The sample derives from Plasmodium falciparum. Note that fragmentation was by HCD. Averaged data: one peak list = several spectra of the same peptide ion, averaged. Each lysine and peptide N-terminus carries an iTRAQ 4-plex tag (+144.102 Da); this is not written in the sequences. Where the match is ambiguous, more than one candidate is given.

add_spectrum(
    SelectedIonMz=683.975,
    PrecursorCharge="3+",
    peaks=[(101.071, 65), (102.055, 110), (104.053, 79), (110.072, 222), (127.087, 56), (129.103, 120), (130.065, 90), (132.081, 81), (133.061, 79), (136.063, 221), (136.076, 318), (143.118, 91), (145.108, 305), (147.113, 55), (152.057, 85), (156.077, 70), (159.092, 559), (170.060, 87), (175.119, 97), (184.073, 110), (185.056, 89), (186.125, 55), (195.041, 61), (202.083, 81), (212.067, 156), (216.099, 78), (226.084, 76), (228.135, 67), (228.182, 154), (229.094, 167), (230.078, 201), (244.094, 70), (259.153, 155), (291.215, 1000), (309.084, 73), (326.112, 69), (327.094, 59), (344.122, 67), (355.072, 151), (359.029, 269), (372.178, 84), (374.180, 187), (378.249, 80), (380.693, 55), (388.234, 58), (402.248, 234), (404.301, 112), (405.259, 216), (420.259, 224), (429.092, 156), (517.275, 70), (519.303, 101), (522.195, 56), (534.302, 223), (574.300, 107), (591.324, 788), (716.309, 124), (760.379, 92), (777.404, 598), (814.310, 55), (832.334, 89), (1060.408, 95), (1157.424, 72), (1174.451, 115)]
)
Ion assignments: y1 +K 291.215 | y2 +E 420.259 | y3 +N 534.302 | y4 +G 591.324 | y5 +W 777.404 | b1 +N 259.153 | b2 +D 374.180 | b5 +NNN 716.309 | b8 +DND 1060.408 | b9 +N 1174.451 | y2-H2O 402.248 | y3-NH3 517.275 | y4-NH3 574.300 | y5-NH3 760.379 | y5-NH3^2+ 380.693 | b6-NH3 814.310 | b9-NH3 1157.424 | int(DN-CO) 202.083 | int(NE-CO) 216.099 | int(NE-H2O) 226.084 | int(NN) 229.094 | int(DN) 230.078 | int(NE) 244.094 | int(DNN) 344.122 | immonium E 102.055 | immonium W 159.092 | tag ion 145.108
Candidate: NDNNNDNDNVWGNEK
Confidence in the match: very strong
Formula: C77[13C]6H124N26[15N]2O33; Theoretical neutral mass: 2048.9028 Da; Matched intensity: 59%; Stretches of unproven order: D6-D8